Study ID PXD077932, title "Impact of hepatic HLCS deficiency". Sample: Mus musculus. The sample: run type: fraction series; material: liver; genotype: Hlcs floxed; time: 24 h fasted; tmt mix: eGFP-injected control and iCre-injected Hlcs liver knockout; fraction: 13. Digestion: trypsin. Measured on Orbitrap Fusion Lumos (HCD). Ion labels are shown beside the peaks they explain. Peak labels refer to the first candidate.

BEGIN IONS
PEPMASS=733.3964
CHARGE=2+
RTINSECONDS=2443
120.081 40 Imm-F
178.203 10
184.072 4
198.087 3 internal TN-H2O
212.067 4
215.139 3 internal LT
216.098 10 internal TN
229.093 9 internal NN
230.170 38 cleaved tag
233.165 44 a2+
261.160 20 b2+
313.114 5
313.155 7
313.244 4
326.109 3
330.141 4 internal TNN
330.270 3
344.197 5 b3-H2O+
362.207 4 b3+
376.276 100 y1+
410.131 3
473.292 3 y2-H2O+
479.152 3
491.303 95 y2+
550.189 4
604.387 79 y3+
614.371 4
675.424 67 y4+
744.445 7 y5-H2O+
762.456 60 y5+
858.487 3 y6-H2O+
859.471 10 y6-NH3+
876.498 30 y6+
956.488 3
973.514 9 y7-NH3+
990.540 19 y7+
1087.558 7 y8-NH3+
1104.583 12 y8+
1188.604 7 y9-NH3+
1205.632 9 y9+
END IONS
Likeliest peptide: FLTNNNSAIDK[TMT6plex]
Estimated confidence: almost certain
Modifications: a TMT 6/10/11-plex tag on K11; Calculated mass: 1464.7775 Da; Share of listed intensity explained: 92%; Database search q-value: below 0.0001; Protein: Cytochrome P450 1A2 (Cyp1a2, P00186); Location: 430-440; Taxon: Mus musculus